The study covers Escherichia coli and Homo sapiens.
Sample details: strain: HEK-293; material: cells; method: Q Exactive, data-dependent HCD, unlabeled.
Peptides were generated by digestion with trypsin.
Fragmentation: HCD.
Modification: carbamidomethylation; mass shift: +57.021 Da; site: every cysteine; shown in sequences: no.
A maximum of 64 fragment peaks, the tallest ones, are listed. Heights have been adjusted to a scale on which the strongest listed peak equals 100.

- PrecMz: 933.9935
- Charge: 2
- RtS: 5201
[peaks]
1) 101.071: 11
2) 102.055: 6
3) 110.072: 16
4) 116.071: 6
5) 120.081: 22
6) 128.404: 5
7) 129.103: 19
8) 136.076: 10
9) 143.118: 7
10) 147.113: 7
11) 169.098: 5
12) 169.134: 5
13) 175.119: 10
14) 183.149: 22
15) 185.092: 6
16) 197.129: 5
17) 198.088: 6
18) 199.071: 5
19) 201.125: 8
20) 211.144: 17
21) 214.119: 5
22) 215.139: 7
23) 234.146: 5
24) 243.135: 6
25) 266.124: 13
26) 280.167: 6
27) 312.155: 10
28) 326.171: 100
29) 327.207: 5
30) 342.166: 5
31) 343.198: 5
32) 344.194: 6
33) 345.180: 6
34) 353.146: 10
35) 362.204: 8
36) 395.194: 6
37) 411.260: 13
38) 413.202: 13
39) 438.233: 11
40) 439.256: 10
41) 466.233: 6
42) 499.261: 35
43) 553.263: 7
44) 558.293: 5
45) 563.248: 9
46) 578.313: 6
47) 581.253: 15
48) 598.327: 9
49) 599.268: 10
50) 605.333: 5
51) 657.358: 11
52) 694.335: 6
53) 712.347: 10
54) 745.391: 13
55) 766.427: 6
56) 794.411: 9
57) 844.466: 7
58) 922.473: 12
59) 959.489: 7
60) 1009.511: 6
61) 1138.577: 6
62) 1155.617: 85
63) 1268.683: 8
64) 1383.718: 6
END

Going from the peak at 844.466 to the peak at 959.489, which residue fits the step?
That is a gap of 115.023, so it matches aspartate (D) (residue mass 115.027).

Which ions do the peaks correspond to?
147.113 y1 +K | 234.146 y2 +S | 362.204 y3 +Q | 499.261 y4 +H | 598.327 y5 +V | 745.391 y6 +F | 844.466 y7 +V | 959.489 y8 +D | 1155.617 y10 +PV | 578.313 y10++ | 1268.683 y11 +I | 1383.718 y12 +D | 599.268 b6 | 712.347 b7 +I | 129.103 y1-H2O | 344.194 y3-H2O | 345.180 y3-NH3 | 1138.577 y10-NH3 | 353.146 b4-H2O | 466.233 b5-H2O | 581.253 b6-H2O | 694.335 b7-H2O | 102.055 a1 | 169.134 internal PV-CO | 183.149 internal PL-CO | 185.092 internal SP | 197.129 internal PV | 211.144 internal PL | 266.124 internal HQ | 312.155 internal PVD | 326.171 internal PLD | 413.202 internal SPLD | 439.256 internal PLDI | 558.293 internal PVDVF | 657.358 internal PVDVFV | 101.071 imm Q | 110.072 imm H | 120.081 imm F

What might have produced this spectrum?
EGSPLDIPVDVFVHQSK (0.90)

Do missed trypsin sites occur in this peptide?
No missed cleavages.

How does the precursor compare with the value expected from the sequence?
Theoretical m/z 933.9834; mass error +10.8 ppm.

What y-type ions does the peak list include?
y1, y2, y3, y4, y5, y6, y7, y8, y10, y11 and y12.